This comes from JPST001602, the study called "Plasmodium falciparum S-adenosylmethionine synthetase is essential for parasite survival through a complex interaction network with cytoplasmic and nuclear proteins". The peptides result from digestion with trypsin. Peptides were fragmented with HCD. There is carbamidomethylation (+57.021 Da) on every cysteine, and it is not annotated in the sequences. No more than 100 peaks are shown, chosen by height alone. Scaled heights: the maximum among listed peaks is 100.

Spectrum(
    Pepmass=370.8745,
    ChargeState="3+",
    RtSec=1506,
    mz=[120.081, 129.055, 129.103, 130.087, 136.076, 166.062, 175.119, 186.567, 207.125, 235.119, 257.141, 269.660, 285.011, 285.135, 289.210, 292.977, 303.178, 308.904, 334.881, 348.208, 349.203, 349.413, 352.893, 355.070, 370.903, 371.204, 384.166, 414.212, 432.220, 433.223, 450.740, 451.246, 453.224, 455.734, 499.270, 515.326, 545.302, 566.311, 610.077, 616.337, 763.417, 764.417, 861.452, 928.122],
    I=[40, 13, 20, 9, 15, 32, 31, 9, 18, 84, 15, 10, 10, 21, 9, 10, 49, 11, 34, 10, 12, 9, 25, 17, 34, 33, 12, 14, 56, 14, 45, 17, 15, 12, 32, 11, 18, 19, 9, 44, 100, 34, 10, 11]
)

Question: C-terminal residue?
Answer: Arginine [R].

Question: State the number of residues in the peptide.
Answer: Length: 9 residues.

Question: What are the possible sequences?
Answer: LPHFAIEQR
ID confidence: 0.99

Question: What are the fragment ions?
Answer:
| m/z | ion |
|---|---|
| 175.119 | y1 |
| 303.178 | y2 |
| 432.220 | y3 |
| 545.302 | y4 |
| 616.337 | y5 |
| 763.417 | y6 |
| 450.740 | y7^2+ |
| 499.270 | y8^2+ |
| 348.208 | b3 |
| 566.311 | b5 |
| 414.212 | y3-H2O |
| 207.125 | internal PH-CO |
| 235.119 | internal PH |
| 257.141 | internal HF-CO |
| 285.135 | internal HF |
| 453.224 | internal PHFA |
| 120.081 | imm. F |
| 433.223 | y3 13C |
| 451.246 | y7^2+ 13C |
| 764.417 | y6 13C |

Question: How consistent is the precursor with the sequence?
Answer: Taking 370.8733 as the calculated m/z, the error equals +3.1 ppm.

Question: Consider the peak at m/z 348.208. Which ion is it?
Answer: m/z 348.208 is assigned as b3, that is, the first 3 residues (LPH), charge 1+.